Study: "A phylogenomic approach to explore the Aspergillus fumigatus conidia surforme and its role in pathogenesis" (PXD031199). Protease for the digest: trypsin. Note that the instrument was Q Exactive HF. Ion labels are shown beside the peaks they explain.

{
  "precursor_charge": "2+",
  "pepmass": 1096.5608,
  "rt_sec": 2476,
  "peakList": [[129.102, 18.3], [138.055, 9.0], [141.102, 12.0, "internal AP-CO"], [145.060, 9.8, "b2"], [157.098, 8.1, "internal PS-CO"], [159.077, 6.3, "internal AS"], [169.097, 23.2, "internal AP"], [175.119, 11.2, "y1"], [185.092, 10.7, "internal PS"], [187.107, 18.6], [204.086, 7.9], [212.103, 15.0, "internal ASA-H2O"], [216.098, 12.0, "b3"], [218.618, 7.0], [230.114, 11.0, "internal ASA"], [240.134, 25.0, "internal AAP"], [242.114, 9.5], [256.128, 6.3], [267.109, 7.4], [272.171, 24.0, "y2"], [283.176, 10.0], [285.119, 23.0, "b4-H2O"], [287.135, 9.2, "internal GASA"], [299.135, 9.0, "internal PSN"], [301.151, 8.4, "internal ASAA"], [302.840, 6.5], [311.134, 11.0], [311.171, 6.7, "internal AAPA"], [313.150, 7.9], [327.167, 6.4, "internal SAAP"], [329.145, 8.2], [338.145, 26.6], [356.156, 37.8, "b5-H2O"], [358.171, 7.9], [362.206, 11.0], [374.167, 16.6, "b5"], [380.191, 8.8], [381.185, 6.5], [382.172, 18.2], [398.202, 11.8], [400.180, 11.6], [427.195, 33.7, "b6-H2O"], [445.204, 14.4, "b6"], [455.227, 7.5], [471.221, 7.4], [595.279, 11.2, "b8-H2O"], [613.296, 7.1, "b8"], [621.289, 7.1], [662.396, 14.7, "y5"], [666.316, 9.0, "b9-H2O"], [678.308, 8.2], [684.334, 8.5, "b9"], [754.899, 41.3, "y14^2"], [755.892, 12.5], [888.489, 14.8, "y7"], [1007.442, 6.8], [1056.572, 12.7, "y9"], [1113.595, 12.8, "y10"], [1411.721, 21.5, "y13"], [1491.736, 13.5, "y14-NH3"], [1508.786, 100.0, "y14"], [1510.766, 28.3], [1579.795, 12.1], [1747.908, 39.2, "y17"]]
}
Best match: SGASAAPAAPPSNGPAPEKYVPR
Confidence: very high, 99%
Modified residues: none | Explained intensity: 67% | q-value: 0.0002 | Neutral mass: 2191.107 Da